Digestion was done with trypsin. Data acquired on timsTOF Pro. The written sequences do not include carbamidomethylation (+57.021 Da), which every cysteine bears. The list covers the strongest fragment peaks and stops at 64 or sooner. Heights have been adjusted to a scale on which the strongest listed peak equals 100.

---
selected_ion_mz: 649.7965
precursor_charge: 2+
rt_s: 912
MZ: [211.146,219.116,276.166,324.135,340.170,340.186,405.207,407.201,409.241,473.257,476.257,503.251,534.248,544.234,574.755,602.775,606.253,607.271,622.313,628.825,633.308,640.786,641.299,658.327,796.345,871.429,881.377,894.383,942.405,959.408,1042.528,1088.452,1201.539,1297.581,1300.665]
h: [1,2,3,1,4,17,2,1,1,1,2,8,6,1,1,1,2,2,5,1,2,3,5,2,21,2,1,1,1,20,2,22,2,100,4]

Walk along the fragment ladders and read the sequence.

The precursor's neutral mass is 1297.578 Da, given m/z 649.7965 and charge 2+.

Reading from the C-terminal end, the y series starts at water plus a proton (19.018):
y2 276.166: +257.148 = a gap that may be E + K, or R + T (this step gives no order)
y3 405.207: +129.041 = E
y4 534.248: +129.041 = E
y6 796.345: +262.097 = a gap that may be D + F, or M + M (this step gives no order)
y7 959.408: +163.063 = Y
y8 1088.452: +129.044 = E
y9 1201.539: +113.087 = L/I
Last y -> MH+ (whole peptide): 97.05 = P

b series, N-terminal end first, starting from the mass of a proton (1.007):
b2 211.146: +210.139 = a gap that may be L/I + P (this step gives no order)
b3 340.186: +129.040 = E
b4 503.251: +163.065 = Y
b 894.383: +391.132 = an open gap
From the last b ion up to MH+ less water: 386.19 = an open gap

Partial sequence: PLEY<gap 262.097>EE<gap 257.148>. I and L are not distinguished.

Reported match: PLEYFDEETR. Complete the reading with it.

FD accounts for the 262.097 gap (calc. 262.095).
TR accounts for the 257.148 gap (calc. 257.149).
Whole peptide: calculated 1297.583 Da, measured 1297.578.

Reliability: 0.99
Marked peaks: 211.146 b2; 276.166 y2; 340.186 b3; 405.207 y3; 503.251 b4; 534.248 y4; 640.786 precursor-H2O(2+); 796.345 y6; 894.383 b7; 959.408 y7; 1088.452 y8; 1201.539 y9